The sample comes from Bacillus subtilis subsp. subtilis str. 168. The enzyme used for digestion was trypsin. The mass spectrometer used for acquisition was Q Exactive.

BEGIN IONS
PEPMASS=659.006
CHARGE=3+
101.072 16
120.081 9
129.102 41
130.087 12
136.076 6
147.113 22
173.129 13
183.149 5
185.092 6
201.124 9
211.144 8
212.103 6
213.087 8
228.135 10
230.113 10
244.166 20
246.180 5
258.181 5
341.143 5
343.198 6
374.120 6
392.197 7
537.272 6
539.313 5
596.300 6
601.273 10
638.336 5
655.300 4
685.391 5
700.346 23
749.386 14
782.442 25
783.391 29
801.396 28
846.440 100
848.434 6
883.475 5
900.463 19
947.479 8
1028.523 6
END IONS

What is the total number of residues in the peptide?
Residue count: 18.

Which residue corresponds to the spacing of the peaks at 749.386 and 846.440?
Difference 97.054, in line with proline (P) (residue mass 97.053).

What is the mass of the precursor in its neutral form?
1973.996 Da. Working: subtract the proton mass 1.00728 from the m/z, then multiply by 3.

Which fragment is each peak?
101.072 imm(Q), 129.102 y1-H2O, 130.087 y1-NH3, 147.113 y1, 173.129 int VT-CO, 201.124 int VT, 211.144 b2-NH3, 212.103 int PGG, 228.135 int VQ, 230.113 int QT, 246.180 y2, 341.143 int PGGE, 343.198 b3, 374.120 int DEE, 392.197 b7-H2O(2+), 601.273 b5, 638.336 y12(2+), 685.391 y7-CH4SO, 700.346 b6, 749.386 y7, 782.442 y8-CH4SO, 783.391 b7-H2O, 801.396 b7, 846.440 y8, 900.463 b8, 947.479 y9, 1028.523 b9

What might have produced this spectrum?
KVDEEVTVQTPGGEM[+15.9949]LVK [almost certain, 99%]